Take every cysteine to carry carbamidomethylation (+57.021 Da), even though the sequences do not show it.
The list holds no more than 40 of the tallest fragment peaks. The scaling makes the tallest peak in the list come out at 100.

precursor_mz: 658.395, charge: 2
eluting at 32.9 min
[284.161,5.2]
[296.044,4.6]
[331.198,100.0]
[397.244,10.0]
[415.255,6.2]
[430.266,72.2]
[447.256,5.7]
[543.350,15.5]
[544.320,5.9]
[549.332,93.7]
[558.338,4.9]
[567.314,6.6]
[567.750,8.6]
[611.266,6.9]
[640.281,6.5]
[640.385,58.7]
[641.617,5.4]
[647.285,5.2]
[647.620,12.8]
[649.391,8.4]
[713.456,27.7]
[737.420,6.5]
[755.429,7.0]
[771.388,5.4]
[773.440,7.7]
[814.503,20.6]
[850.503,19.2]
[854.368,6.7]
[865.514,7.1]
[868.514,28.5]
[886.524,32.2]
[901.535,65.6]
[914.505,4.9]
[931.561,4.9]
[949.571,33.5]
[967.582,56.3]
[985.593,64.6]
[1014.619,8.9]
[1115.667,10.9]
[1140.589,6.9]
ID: LSTISTGLIVPSK, probability 99%
Theoretical neutral mass: 1314.7759 Da
Explained intensity: 74%
Stretches of unproven order: L1-S2, G7-L8, P11-K13
Assigned peaks:
331.198,y3
430.266,y4
543.350,y5
713.456,y7
814.503,y8
901.535,y9
1014.619,y10
1115.667,y11
558.338,y11++
415.255,b4
773.440,b8
886.524,b9
985.593,b10
549.332,y11-H2O++
284.161,b3-H2O
397.244,b4-H2O
755.429,b8-H2O
868.514,b9-H2O
967.582,b10-H2O
649.391,precursor-H2O++

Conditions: Origin (species): Staphylococcus aureus. Conditions of this sample: strain: USA300 JE2; material: cells; medium: tryptic soy agar with 100 mM MgCl2; time: 24 h growth; extract: streptavidin enrichment of probe-labelled proteins. Peptides were generated by digestion with trypsin. MS/MS on LTQ Orbitrap, fragmentation by CID.